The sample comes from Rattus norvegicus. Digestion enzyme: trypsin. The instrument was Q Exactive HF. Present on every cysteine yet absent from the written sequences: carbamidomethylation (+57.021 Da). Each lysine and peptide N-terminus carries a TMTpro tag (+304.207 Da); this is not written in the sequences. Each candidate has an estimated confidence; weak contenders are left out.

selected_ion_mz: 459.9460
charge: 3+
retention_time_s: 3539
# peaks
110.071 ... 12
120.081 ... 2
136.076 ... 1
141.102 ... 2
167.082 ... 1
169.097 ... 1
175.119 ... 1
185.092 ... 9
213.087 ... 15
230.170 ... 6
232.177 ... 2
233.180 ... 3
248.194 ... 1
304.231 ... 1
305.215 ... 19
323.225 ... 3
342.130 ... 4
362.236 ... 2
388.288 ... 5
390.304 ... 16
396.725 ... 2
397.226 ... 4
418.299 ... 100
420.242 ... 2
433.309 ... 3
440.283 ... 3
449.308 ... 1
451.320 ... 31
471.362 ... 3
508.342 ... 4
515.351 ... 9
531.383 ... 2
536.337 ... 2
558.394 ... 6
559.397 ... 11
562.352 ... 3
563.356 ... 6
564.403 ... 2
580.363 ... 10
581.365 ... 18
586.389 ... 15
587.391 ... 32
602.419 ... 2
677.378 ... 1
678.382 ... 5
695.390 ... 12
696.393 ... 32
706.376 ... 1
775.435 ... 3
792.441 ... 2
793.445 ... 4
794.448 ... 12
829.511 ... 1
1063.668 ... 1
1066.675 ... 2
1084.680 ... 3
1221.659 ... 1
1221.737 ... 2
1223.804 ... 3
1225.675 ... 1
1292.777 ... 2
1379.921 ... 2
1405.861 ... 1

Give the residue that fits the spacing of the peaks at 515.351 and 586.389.
That is a gap of 71.038, so it matches alanine (A) (residue mass 71.037).

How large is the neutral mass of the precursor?
1376.816 Da = 3 × (m/z − 1.00728).

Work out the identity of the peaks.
{"y1 +K": 451.320, "y2 +E": 580.363, "y3 +D": 695.390, "y4 +P": 792.441, "y4^2": 396.725, "b1 +L": 418.299, "b2 +P": 515.351, "b3 +A": 586.389, "y1-H2O": 433.309, "y2-H2O": 562.352, "y3-H2O": 677.378, "a1": 390.304, "a3": 558.394, "int(PA-CO)": 141.102, "int(PA)": 169.097, "int(PD-CO)": 185.092, "int(PD)": 213.087, "int(PDE)": 342.130, "cleaved tag": 305.215}

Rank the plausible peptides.
LPAPDEK (99%)

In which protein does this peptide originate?
Glycogen phosphorylase, muscle form (Pygm, P09812), residues 835 to 841; number of other genes with the same peptide: 3.